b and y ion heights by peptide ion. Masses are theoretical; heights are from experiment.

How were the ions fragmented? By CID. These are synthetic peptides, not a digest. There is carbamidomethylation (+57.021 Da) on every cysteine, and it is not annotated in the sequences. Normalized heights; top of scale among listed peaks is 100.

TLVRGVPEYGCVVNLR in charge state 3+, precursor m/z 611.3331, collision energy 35
175.119; 5% (y1+)
215.139; 7% (b2+)
251.161; 5% (y4++)
264.169; 1% (b5++)
288.203; 8% (y2+)
314.207; 5% (b3+)
362.229; 5% (b7++)
380.710; 14% (y6++)
402.246; 37% (y3+)
409.221; 19% (y7++)
470.309; 8% (b4+)
490.753; 50% (y8++)
501.314; 84% (y4+)
508.282; 41% (b9++)
536.793; 42% (b10++)
555.274; 24% (y9++)
600.383; 50% (y5+)
603.800; 100% (y10++)
616.808; 3% (b11++)
626.398; 71% (b6+)
653.335; 8% (y11++)
666.342; 85% (b12++)
715.877; 53% (b13++)
723.451; 7% (b7+)
760.413; 48% (y6+)
772.898; 12% (b14++)
809.430; 44% (y14++)
817.435; 34% (y7+)
829.440; 30% (b15++)
852.494; 32% (b8+)
980.498; 12% (y8+)
1015.557; 13% (b9+)
1072.579; 11% (b10+)
1206.594; 2% (y10+)
1232.609; 2% (b11+)
1331.678; 1% (b12+)

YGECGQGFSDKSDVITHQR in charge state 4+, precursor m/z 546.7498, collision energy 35
175.119; 2% (y1+)
181.100; 1% (y4+++)
221.092; 12% (b2+)
271.146; 6% (y4++)
290.159; 2% (y7+++)
303.178; 4% (y2+)
319.170; 1% (y8+++)
327.688; 3% (y5++)
350.135; 7% (b3+)
361.868; 4% (y9+++)
377.222; 15% (y6++)
400.211; 3% (y10+++)
429.221; 7% (y11+++)
434.735; 1% (y7++)
440.236; 13% (y3+)
478.244; 11% (y12+++)
478.251; 11% (y8++)
497.251; 23% (y13+++)
510.165; 12% (b4+)
541.284; 36% (y4+)
542.299; 6% (y9++)
558.945; 26% (y15+++)
567.187; 4% (b5+)
599.812; 8% (y10++)
612.288; 1% (y16+++)
615.248; 2% (b11++)
627.941; 9% (b17+++)
643.328; 16% (y11++)
654.368; 11% (y5+)
658.764; 3% (b12++)
670.627; 6% (b18+++)
674.310; 100% (y18+++)
695.245; 9% (b6+)
716.278; 24% (b13++)
716.863; 24% (y12++)
745.373; 29% (y13++)
752.267; 7% (b7+)
753.437; 4% (y6+)
765.812; 11% (b14++)
809.403; 3% (y14++)
822.354; 2% (b15++)
837.913; 10% (y15++)
868.464; 1% (y7+)
899.335; 2% (b8+)
917.929; 2% (y16++)
941.407; 1% (b17++)
955.496; 1% (y8+)
982.450; 1% (y17++)
986.367; 1% (b9+)
1005.437; 1% (b18++)
1083.591; 1% (y9+)
1101.394; 1% (b10+)
1316.521; 1% (b12+)
1530.617; 1% (b14+)

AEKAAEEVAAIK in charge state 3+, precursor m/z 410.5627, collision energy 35
147.113; 11% (y1+)
166.121; 1% (y3++)
200.613; 1% (b4++)
201.087; 29% (b2+)
236.132; 2% (b5++)
251.173; 15% (y5++)
260.197; 10% (y2+)
300.653; 21% (b6++)
315.695; 6% (y6++)
329.182; 4% (b3+)
331.234; 24% (y3+)
365.174; 33% (b7++)
380.216; 8% (y7++)
400.219; 17% (b4+)
402.271; 100% (y4+)
414.709; 2% (b8++)
415.735; 1% (y8++)
450.227; 6% (b9++)
451.253; 3% (y9++)
471.256; 12% (b5+)
485.746; 10% (b10++)
501.340; 47% (y5+)
515.301; 62% (y10++)
542.288; 14% (b11++)
579.822; 23% (y11++)
600.299; 13% (b6+)
630.382; 28% (y6+)
729.341; 30% (b7+)
759.425; 2% (y7+)
828.410; 3% (b8+)
830.462; 1% (y8+)
901.499; 1% (y9+)
970.484; 1% (b10+)

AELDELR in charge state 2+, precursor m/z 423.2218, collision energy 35
175.119; 2% (y1+)
201.087; 42% (b2+)
266.640; 1% (y4++)
288.203; 5% (y2+)
314.171; 10% (b3+)
323.182; 6% (y5++)
387.703; 2% (y6++)
417.246; 5% (y3+)
429.198; 1% (b4+)
532.273; 27% (y4+)
558.241; 2% (b5+)
645.357; 100% (y5+)
671.325; 1% (b6+)
774.399; 1% (y6+)

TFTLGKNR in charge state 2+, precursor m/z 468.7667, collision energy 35
175.119; 4% (y1+)
237.643; 2% (y4++)
249.123; 24% (b2+)
289.162; 9% (y2+)
294.185; 4% (y5++)
344.709; 82% (y6++)
350.171; 17% (b3+)
417.257; 14% (y3+)
418.243; 29% (y7++)
463.255; 1% (b4+)
474.278; 55% (y4+)
520.277; 2% (b5+)
587.362; 48% (y5+)
648.372; 1% (b6+)
688.410; 100% (y6+)
762.414; 3% (b7+)
835.478; 1% (y7+)

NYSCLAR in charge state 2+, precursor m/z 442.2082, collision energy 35
175.119; 2% (y1+)
246.156; 4% (y2+)
260.139; 1% (y4++)
278.114; 34% (b2+)
303.655; 1% (y5++)
359.240; 3% (y3+)
365.146; 3% (b3+)
385.187; 9% (y6++)
519.271; 11% (y4+)
525.176; 1% (b4+)
606.303; 100% (y5+)
638.260; 1% (b5+)
709.297; 1% (b6+)
769.366; 1% (y6+)

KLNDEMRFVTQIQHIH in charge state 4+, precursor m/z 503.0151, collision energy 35
156.077; 7% (y1+)
203.614; 2% (y3++)
236.132; 1% (b4++)
242.186; 2% (b2+)
259.145; 6% (y6+++)
267.643; 2% (y4++)
269.161; 8% (y2+)
300.653; 1% (b5++)
324.185; 10% (y5++)
345.508; 1% (b8+++)
356.229; 1% (b3+)
366.173; 1% (b6++)
374.873; 1% (y9+++)
378.531; 1% (b9+++)
388.214; 2% (y6++)
406.220; 29% (y3+)
412.213; 4% (b10+++)
426.907; 1% (y10+++)
438.738; 5% (y7++)
444.224; 3% (b7++)
471.256; 100% (b4+)
488.272; 6% (y8++)
534.278; 26% (y4+)
535.280; 8% (b13+++)
551.944; 4% (y13+++)
561.806; 3% (y9++)
567.292; 18% (b9++)
589.958; 26% (y14+++)
600.299; 24% (b5+)
617.816; 22% (b10++)
618.661; 13% (b15+++)
639.857; 2% (y10++)
647.362; 23% (y5+)
681.845; 95% (b11++)
705.377; 3% (y11++)
731.339; 1% (b6+)
738.387; 19% (b12++)
769.898; 4% (y12++)
775.421; 3% (y6+)
802.417; 9% (b13++)
827.412; 8% (y13++)
870.946; 3% (b14++)
876.469; 5% (y7+)
884.433; 4% (y14++)
887.440; 1% (b7+)
940.975; 1% (y15++)
975.537; 1% (y8+)
1034.509; 1% (b8+)
1122.605; 1% (y9+)
1133.577; 1% (b9+)
1234.625; 1% (b10+)
1362.683; 1% (b11+)
1475.767; 1% (b12+)
1603.826; 1% (b13+)

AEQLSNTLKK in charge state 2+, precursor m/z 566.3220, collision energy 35
201.087; 15% (b2+)
275.208; 8% (y2+)
302.195; 1% (y5++)
329.146; 37% (b3+)
345.711; 1% (y6++)
388.292; 5% (y3+)
402.253; 1% (y7++)
442.230; 12% (b4+)
466.282; 58% (y8++)
489.340; 8% (y4+)
493.269; 1% (b9++)
529.262; 5% (b5+)
530.803; 20% (y9++)
603.382; 17% (y5+)
643.305; 1% (b6+)
690.414; 100% (y6+)
744.352; 5% (b7+)
803.499; 75% (y7+)
857.436; 9% (b8+)
931.557; 35% (y8+)
985.531; 3% (b9+)
1060.600; 1% (y9+)

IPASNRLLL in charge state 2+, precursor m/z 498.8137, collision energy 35
211.144; 4% (b2+)
245.186; 2% (y2+)
282.181; 1% (b3+)
320.182; 1% (b6++)
358.227; 1% (y6++)
358.270; 1% (y3+)
369.213; 1% (b4+)
376.724; 14% (b7++)
393.745; 1% (y7++)
433.266; 35% (b8++)
442.272; 100% (y8++)
483.256; 1% (b5+)
514.371; 1% (y4+)
628.414; 2% (y5+)
639.357; 1% (b6+)
715.446; 7% (y6+)
752.441; 6% (b7+)
786.483; 15% (y7+)
865.525; 3% (b8+)
883.536; 7% (y8+)

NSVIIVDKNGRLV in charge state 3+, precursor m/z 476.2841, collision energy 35
194.139; 1% (y3++)
202.082; 7% (b2+)
231.170; 1% (y2+)
279.672; 1% (y5++)
301.151; 11% (b3+)
343.719; 4% (y6++)
387.271; 2% (y3+)
401.233; 5% (y7++)
414.235; 3% (b4+)
435.258; 2% (b8++)
444.293; 5% (y4+)
450.767; 10% (y8++)
492.280; 1% (b9++)
507.309; 13% (y9++)
520.790; 1% (b10++)
527.319; 1% (b5+)
558.336; 5% (y5+)
563.851; 100% (y10++)
613.385; 47% (y11++)
626.387; 2% (b6+)
655.383; 6% (b12++)
656.901; 9% (y12++)
686.431; 2% (y6+)
741.414; 1% (b7+)
801.458; 1% (y7+)
869.509; 1% (b8+)
900.526; 1% (y8+)
1013.610; 1% (y9+)

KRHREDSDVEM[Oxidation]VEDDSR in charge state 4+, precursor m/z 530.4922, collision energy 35
175.119; 1% (y1+)
189.093; 1% (y3++)
193.459; 1% (b4+++)
236.474; 1% (b5+++)
246.606; 1% (y4++)
262.151; 8% (y2+)
274.816; 1% (b6+++)
285.203; 1% (b2+)
311.127; 2% (y5++)
342.169; 1% (b8+++)
354.207; 1% (b5++)
360.662; 7% (y6++)
375.192; 1% (b9+++)
377.178; 4% (y3+)
411.720; 1% (b6++)
418.206; 6% (b10+++)
422.262; 1% (b3+)
434.179; 16% (y7++)
455.236; 1% (b7++)
467.218; 100% (b11+++)
492.205; 36% (y4+)
498.701; 3% (y8++)
500.240; 67% (b12+++)
512.750; 4% (b8++)
543.255; 67% (b13+++)
548.235; 1% (y9++)
562.284; 6% (b9++)
566.569; 2% (y14+++)
578.363; 1% (b4+)
581.597; 11% (b14+++)
612.255; 1% (y15+++)
619.939; 12% (b15+++)
621.247; 45% (y5+)
626.805; 31% (b10++)
648.950; 2% (b16+++)
649.264; 2% (y11++)
664.289; 3% (y16+++)
700.323; 57% (b11++)
707.406; 1% (b5+)
720.316; 15% (y6+)
749.857; 23% (b12++)
771.299; 1% (y13++)
814.378; 2% (b13++)
822.433; 1% (b6+)
849.350; 1% (y14++)
867.351; 1% (y7+)
871.892; 1% (b14++)
909.465; 1% (b7+)
929.405; 1% (b15++)
996.394; 1% (y8+)
1024.492; 1% (b8+)
1123.560; 1% (b9+)

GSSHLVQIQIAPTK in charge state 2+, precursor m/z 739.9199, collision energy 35
232.093; 1% (b3+)
248.160; 2% (y2+)
345.213; 41% (y3+)
355.185; 1% (b7++)
369.152; 8% (b4+)
416.250; 31% (y4+)
475.756; 1% (b9++)
482.236; 36% (b5+)
499.306; 1% (y9++)
529.334; 11% (y5+)
532.298; 1% (b10++)
567.817; 1% (b11++)
581.304; 34% (b6+)
616.343; 1% (b12++)
624.377; 40% (y11++)
657.393; 21% (y6+)
666.867; 2% (b13++)
667.893; 11% (y12++)
709.363; 19% (b7+)
711.409; 7% (y13++)
770.477; 24% (y7+)
822.447; 24% (b8+)
898.536; 64% (y8+)
950.505; 15% (b9+)
997.604; 100% (y9+)
1063.589; 37% (b10+)
1110.688; 38% (y10+)
1134.627; 68% (b11+)
1231.679; 1% (b12+)
1247.747; 2% (y11+)
1332.727; 3% (b13+)
1334.779; 1% (y12+)

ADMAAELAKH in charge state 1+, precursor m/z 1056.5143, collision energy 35
318.112; 1% (b3+)
355.209; 3% (y3+)
389.149; 4% (b4+)
460.186; 7% (b5+)
468.293; 7% (y4+)
589.229; 19% (b6+)
597.336; 6% (y5+)
668.373; 3% (y6+)
702.313; 53% (b7+)
739.410; 2% (y7+)
773.350; 100% (b8+)
870.450; 46% (y8+)
901.445; 15% (b9+)
985.477; 2% (y9+)

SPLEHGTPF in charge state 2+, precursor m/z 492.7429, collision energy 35
166.086; 4% (y1+)
185.092; 1% (b2+)
263.139; 94% (y2+)
298.176; 1% (b3+)
311.153; 1% (b6++)
344.158; 1% (y6++)
361.677; 1% (b7++)
364.187; 1% (y3+)
410.203; 10% (b8++)
421.208; 1% (y4+)
427.219; 2% (b4+)
449.227; 6% (y8++)
558.267; 2% (y5+)
564.278; 3% (b5+)
621.299; 1% (b6+)
687.310; 2% (y6+)
722.347; 100% (b7+)
800.394; 3% (y7+)
819.400; 3% (b8+)
897.446; 1% (y8+)